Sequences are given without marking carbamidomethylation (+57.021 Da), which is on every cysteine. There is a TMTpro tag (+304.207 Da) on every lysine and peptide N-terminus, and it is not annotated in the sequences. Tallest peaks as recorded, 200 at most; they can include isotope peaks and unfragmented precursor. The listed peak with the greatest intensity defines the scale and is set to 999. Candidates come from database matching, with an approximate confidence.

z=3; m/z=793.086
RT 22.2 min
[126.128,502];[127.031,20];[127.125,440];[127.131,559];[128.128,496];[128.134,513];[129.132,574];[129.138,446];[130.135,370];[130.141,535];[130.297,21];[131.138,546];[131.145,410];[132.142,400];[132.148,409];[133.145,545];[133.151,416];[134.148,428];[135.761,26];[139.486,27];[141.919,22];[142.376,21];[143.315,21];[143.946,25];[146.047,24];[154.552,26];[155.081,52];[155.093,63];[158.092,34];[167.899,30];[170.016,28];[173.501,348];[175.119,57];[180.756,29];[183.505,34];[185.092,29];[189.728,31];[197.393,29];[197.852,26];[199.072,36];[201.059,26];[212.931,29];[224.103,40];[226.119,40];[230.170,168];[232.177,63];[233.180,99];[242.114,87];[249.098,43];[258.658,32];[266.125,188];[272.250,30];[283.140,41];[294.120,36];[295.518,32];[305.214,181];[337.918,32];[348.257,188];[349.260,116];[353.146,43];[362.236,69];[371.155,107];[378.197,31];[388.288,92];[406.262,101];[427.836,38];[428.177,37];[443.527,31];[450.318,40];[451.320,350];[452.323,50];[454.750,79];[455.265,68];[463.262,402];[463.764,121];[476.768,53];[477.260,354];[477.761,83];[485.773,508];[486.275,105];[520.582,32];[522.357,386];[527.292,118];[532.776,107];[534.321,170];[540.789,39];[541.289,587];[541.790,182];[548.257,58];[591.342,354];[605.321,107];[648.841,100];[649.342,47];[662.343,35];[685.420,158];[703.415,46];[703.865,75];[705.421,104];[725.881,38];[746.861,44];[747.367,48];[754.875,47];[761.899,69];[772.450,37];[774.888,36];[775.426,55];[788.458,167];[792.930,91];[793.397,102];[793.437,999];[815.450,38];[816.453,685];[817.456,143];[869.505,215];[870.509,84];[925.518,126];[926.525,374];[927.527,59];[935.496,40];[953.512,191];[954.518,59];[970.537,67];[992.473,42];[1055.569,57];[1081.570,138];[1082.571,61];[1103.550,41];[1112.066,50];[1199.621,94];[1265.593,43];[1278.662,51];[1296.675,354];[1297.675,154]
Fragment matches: 126.13 (tag reporter), 127.13 (tag reporter), 127.13 (tag reporter), 128.13 (tag reporter), 128.13 (tag reporter), 129.13 (tag reporter), 129.14 (tag reporter), 130.14 (tag reporter), 130.14 (tag reporter), 131.14 (tag reporter), 131.15 (tag reporter), 132.14 (tag reporter), 132.15 (tag reporter), 133.15 (tag reporter), 133.15 (tag reporter), 134.15 (tag reporter), 155.08 (internal GP), 185.09 (internal PS), 224.10 (internal PGS-H2O), 226.12 (internal PQ), 242.11 (internal PGS), 266.13 (internal QH), 283.14 (internal QGP), 305.21 (cleaved tag), 371.16 (internal PGSE), 406.26 (b1), 428.18 (internal PGSEG), 451.32 (y1), 452.32 (y1 isotope), 477.26 (b6^2), 477.76 (b6^2 isotope), 522.36 (y2), 532.78 (b7-NH3^2), 534.32 (b2), 541.29 (b7^2), 541.79 (b7^2 isotope), 591.34 (b3), 648.84 (y10^2), 649.34 (y10^2 isotope), 685.42 (y3), 703.87 (y11-H2O^2), 754.88 (b12^2), 772.45 (y4), 788.46 (a5), 816.45 (b5), 817.46 (b5 isotope), 869.51 (y5), 870.51 (y5 isotope), 925.52 (a6), 926.53 (y6), 927.53 (y6 isotope), 935.50 (b6-H2O), 953.51 (b6), 954.52 (b6 isotope), 1055.57 (y7), 1081.57 (b7), 1082.57 (b7 isotope), 1199.62 (y9), 1278.66 (y10-H2O), 1296.68 (y10), 1297.68 (y10 isotope)
Likeliest peptide: TQGPQHQPGSEGPSYAK
P(correct): 0.99
Mods: only the fixed ones | From protein: Mitochondrial import inner membrane translocase subunit TIM50 (Timm50, D3ZJX5) | Neutral mass: 2376.236 Da | Order not fixed by the main ion series: P4-Q5, G9-S10

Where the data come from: Taxon: Rattus norvegicus. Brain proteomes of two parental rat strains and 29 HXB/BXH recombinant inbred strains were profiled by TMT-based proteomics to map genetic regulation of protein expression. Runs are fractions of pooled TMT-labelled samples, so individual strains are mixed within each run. Conditions of this sample: material: whole brain. Proteins were cut into peptides with trypsin. Which instrument and fragmentation? Orbitrap Fusion and HCD.